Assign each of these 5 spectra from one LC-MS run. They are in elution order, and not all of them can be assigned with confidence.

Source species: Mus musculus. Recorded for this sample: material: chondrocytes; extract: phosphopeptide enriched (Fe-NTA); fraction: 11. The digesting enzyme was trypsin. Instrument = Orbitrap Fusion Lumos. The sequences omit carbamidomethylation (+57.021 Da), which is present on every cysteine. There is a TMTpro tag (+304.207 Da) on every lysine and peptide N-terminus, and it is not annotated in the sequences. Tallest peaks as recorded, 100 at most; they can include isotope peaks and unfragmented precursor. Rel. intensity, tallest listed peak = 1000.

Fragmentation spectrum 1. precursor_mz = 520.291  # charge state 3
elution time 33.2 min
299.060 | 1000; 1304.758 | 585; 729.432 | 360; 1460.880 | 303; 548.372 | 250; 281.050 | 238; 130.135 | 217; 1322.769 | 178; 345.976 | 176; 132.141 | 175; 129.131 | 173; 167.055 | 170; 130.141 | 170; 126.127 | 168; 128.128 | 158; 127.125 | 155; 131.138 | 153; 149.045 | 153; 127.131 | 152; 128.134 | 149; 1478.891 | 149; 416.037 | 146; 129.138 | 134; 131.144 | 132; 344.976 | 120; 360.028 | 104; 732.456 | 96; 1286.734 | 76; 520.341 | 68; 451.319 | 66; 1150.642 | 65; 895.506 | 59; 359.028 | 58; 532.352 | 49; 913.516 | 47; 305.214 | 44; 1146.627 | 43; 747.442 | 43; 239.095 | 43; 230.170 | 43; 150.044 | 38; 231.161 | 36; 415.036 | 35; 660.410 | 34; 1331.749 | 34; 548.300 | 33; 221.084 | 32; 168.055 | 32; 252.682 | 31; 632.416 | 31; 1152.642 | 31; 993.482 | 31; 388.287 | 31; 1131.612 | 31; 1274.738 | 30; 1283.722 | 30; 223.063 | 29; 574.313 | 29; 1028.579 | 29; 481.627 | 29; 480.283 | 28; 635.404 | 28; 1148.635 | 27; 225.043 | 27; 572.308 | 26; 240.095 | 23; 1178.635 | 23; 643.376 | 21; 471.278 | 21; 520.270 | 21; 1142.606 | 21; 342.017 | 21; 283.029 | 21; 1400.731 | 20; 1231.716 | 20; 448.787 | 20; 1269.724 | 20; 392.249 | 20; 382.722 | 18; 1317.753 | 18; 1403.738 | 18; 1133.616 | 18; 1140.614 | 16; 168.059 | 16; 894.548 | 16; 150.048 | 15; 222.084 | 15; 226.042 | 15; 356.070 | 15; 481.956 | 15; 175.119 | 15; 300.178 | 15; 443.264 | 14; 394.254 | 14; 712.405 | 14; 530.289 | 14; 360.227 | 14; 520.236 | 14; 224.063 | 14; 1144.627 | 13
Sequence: RAQS(ph)PSPK
Conf.: confident, 99%
Peaks accounted for:
451.319: y1 +K
548.372: y2 +P
635.404: y3 +S
732.456: y4 +P
231.161: b1 2+ +R
532.352: b2 +A
660.410: b3 +Q
729.432: b4-H3PO4
913.516: b6-H3PO4
993.482: b6-H2O
632.416: a3
305.214: tag ion
126.127: reporter
127.125: reporter
127.131: reporter
128.128: reporter
128.134: reporter
129.131: reporter
129.138: reporter
130.135: reporter
130.141: reporter
131.138: reporter
131.144: reporter
132.141: reporter

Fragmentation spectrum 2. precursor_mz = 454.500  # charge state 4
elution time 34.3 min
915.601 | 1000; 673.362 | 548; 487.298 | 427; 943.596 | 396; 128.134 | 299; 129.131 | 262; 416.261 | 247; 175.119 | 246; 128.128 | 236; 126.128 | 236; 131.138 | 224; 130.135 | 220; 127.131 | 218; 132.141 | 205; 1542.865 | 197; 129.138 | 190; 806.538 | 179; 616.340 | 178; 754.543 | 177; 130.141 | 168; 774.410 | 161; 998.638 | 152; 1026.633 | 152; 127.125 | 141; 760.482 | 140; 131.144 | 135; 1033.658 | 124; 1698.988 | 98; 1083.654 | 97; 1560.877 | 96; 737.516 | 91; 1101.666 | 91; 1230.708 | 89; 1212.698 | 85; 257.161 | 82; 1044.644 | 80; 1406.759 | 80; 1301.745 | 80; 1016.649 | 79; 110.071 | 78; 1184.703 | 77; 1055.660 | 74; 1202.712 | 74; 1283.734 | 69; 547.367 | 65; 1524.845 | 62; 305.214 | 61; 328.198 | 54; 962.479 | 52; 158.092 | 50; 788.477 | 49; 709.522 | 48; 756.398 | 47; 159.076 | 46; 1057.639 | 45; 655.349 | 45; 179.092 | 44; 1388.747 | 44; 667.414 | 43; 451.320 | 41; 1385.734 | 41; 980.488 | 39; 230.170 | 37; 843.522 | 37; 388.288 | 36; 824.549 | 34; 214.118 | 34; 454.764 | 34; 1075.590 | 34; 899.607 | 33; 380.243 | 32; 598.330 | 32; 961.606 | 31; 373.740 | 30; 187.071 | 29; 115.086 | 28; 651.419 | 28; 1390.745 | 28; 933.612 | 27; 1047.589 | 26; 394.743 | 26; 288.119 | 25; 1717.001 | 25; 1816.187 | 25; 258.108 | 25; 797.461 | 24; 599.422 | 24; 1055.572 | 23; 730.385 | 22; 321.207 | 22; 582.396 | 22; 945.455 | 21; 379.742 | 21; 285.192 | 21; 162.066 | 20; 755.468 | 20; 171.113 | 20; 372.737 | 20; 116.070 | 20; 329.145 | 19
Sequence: KS(ph)HTGEAAAVR
Conf.: likely, 75%
Competing matches: KSHT(ph)GEAAAVR - unlikely, 25%
Peaks accounted for for the first candidate:
175.119: y1 +R
416.261: y4 +AAV
487.298: y5 +A
616.340: y6 +E
673.362: y7 +G
774.410: y8 +T
737.516: b1 +K
158.092: y1-NH3
257.161: y2-NH3
328.198: y3-NH3
598.330: y6-H2O
655.349: y7-H2O
756.398: y8-H2O
980.488: y10-H3PO4
806.538: b2-H3PO4
943.596: b3-H3PO4
1044.644: b4-H3PO4
1101.666: b5-H3PO4
1230.708: b6-H3PO4
1301.745: b7-H3PO4
709.522: a1
159.076: int TG
171.113: int AV
187.071: int GE
214.118: int AAA
258.108: int GEA
288.119: int TGE
329.145: int GEAA
110.071: imm(H)
305.214: tag ion
126.128: reporter
127.125: reporter
127.131: reporter
128.128: reporter
128.134: reporter
129.131: reporter
129.138: reporter
130.135: reporter
130.141: reporter
131.138: reporter
131.144: reporter
132.141: reporter

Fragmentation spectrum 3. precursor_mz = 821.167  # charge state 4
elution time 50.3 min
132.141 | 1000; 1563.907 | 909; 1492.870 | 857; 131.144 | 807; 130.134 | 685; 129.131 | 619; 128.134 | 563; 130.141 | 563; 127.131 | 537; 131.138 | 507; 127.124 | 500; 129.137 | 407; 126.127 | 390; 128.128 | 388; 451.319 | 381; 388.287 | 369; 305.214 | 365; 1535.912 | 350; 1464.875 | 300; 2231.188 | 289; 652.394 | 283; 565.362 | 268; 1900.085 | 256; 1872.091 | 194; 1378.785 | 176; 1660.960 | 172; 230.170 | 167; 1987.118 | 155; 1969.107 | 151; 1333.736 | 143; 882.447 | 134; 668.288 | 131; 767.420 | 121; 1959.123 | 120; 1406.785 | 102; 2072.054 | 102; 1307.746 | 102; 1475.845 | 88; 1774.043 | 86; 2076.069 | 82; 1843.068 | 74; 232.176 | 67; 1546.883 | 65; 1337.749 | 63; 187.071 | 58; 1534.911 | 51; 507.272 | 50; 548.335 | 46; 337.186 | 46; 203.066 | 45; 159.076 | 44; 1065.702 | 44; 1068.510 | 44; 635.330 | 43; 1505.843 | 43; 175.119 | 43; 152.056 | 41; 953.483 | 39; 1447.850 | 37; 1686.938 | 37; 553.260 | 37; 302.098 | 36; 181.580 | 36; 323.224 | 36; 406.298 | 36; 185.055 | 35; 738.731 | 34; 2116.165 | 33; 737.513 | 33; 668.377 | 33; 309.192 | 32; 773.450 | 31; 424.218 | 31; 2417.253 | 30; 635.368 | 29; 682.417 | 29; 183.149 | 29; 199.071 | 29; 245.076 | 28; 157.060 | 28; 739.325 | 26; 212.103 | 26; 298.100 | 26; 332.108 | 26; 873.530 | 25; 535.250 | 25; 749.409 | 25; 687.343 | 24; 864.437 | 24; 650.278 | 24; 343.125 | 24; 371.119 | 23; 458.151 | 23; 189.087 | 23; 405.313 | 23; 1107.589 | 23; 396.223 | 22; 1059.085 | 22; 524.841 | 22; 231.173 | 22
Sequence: KTARPNSEAPLS(ph)GSEDADDSNK
Conf.: likely, 80%
Competing matches: KTARPNSEAPLSGS(ph)EDADDSNK - unlikely, 20%
Peaks accounted for for the first candidate:
451.319: y1 +K
565.362: y2 +N
652.394: y3 +S
767.420: y4 +D
882.447: y5 +D
953.483: y6 +A
1068.510: y7 +D
737.513: b1 +K
1065.702: b4 +TAR
682.417: b7 2+ +PNS
1492.870: b8 +E
1563.907: b9 +A
1660.960: b10 +P
1774.043: b11 +L
548.335: y2-NH3
635.368: y3-NH3
749.409: y4-H2O
864.437: y5-H2O
524.841: b4-NH3 2+
1475.845: b8-NH3
1546.883: b9-NH3
773.450: b9-H2O 2+
1843.068: b12-H3PO4
1900.085: b13-H3PO4
1987.118: b14-H3PO4
2116.165: b15-H3PO4
2231.188: b16-H3PO4
2417.253: b18-H3PO4
1464.875: a8
1535.912: a9
159.076: int DA-CO
185.055: int DS-H2O
187.071: int DA
203.066: int DS
212.103: int PN
245.076: int ED
302.098: int DAD
332.108: int SED
305.214: tag ion
126.127: reporter
127.124: reporter
127.131: reporter
128.128: reporter
128.134: reporter
129.131: reporter
129.137: reporter
130.134: reporter
130.141: reporter
131.138: reporter
131.144: reporter
132.141: reporter

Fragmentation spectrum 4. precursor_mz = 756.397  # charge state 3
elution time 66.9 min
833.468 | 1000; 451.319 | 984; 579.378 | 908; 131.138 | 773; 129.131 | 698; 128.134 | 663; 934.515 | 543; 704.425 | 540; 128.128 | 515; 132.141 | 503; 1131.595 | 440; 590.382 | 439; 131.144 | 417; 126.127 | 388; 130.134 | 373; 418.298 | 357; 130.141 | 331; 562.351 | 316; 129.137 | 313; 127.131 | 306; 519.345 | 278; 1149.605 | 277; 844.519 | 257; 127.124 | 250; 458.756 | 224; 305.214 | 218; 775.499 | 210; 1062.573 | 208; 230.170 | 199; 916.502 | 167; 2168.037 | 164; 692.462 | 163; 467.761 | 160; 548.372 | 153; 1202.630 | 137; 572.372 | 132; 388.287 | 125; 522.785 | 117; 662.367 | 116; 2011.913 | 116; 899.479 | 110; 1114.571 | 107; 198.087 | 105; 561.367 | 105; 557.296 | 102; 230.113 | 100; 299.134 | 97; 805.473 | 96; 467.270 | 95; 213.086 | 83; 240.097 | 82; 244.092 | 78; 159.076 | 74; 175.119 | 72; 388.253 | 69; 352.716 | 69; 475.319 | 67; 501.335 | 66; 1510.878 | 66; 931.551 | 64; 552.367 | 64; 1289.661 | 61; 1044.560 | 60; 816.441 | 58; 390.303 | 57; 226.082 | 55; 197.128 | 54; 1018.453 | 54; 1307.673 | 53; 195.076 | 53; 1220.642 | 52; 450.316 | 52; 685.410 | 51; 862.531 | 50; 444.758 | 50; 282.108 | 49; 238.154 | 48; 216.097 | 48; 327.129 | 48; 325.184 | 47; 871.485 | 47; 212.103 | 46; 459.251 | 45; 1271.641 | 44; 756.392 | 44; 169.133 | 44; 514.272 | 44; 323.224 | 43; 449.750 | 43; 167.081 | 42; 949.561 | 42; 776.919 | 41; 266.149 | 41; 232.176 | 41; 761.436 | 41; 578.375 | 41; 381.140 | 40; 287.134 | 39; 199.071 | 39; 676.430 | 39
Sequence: LTANETQSASST(ph)LQK
Conf.: probable, 95%
Peaks accounted for:
451.319: y1 +K
579.378: y2 +Q
692.462: y3 +L
418.298: b1 +L
519.345: b2 +T
590.382: b3 +A
704.425: b4 +N
833.468: b5 +E
934.515: b6 +T
1062.573: b7 +Q
1149.605: b8 +S
1220.642: b9 +A
1307.673: b10 +S
561.367: y2-H2O
562.351: y2-NH3
775.499: y4-H3PO4
388.253: y4-H3PO4 2+
862.531: y5-H3PO4
949.561: y6-H3PO4
501.335: b2-H2O
572.372: b3-H2O
816.441: b5-NH3
916.502: b6-H2O
1044.560: b7-H2O
1131.595: b8-H2O
1202.630: b9-H2O
1289.661: b10-H2O
390.303: a1
676.430: a4
805.473: a5
756.392: prec 3+
159.076: int SA
198.087: int QS-H2O
212.103: int TQ-H2O
216.097: int QS
226.082: int NE-H2O
230.113: int TQ
244.092: int NE
287.134: int TAN
305.214: tag ion
126.127: reporter
127.124: reporter
127.131: reporter
128.128: reporter
128.134: reporter
129.131: reporter
129.137: reporter
130.134: reporter
130.141: reporter
131.138: reporter
131.144: reporter
132.141: reporter

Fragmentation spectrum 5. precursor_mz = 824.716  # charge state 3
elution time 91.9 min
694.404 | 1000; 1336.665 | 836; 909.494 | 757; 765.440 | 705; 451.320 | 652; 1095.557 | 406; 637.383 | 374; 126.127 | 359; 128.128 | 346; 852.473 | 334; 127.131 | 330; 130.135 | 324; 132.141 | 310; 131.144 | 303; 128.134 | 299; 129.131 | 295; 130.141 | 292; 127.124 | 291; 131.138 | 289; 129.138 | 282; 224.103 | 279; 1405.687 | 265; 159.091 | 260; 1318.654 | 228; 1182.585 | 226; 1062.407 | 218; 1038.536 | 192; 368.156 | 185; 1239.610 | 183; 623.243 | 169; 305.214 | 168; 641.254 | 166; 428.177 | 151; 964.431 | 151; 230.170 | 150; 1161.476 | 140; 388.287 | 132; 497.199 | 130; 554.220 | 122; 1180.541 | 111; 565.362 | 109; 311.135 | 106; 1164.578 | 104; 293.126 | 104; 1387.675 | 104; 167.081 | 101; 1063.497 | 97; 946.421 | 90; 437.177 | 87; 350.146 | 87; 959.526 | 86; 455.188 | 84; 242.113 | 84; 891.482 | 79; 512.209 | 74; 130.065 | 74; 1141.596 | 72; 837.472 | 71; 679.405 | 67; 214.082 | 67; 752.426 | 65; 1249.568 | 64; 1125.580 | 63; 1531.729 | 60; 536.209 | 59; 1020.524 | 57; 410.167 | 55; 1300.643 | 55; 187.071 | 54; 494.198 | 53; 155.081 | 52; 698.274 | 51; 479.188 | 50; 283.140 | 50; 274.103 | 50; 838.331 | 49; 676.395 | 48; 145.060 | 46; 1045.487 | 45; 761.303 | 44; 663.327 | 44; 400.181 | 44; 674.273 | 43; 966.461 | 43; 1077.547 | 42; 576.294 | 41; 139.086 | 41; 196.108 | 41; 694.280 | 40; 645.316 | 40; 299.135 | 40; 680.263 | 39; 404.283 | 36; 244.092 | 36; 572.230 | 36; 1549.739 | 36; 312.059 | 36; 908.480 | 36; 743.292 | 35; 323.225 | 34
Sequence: SS(ph)DSWDVWGSGSASNNK
Conf.: likely, 75%
Competing matches: S(ph)SDSWDVWGSGSASNNK - unlikely, 20%
Peaks accounted for for the first candidate:
451.320: y1 +K
565.362: y2 +N
679.405: y3 +N
837.472: y5 +AS
1125.580: y9
674.273: b3 +SS(ph)D
761.303: b4 +S
1062.407: b6 +WD
1161.476: b7 +V
576.294: b3-H3PO4
663.327: b4-H3PO4
743.292: b4-H2O
964.431: b6-H3PO4
1063.497: b7-H3PO4
159.091: imm(W)
305.214: tag ion
126.127: reporter
127.124: reporter
127.131: reporter
128.128: reporter
128.134: reporter
129.131: reporter
129.138: reporter
130.135: reporter
130.141: reporter
131.138: reporter
131.144: reporter
132.141: reporter